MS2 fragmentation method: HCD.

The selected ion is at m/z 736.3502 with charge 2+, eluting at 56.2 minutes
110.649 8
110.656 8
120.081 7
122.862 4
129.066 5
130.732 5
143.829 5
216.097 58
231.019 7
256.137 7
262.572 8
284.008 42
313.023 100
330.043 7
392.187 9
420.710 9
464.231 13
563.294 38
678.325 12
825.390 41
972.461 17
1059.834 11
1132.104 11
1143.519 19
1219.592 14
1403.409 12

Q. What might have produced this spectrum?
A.
#1 TNIGNFFDVMTGR - confident

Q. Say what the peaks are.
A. 120.081: Imm-F, 216.097: b2, 464.231: y4, 563.294: y5, 678.325: y6, 825.390: y7, 972.461: y8, 1143.519: y10

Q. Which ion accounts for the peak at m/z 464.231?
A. The peak at m/z 464.231 is the ion y4, which here means the last 4 residues (MTGR), charge 1+.

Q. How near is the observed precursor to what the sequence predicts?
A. The deviation from the calculated m/z of 736.3536 is -4.6 ppm.

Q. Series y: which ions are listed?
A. y4, y5, y6, y7, y8 and y10.

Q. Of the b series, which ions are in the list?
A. b2.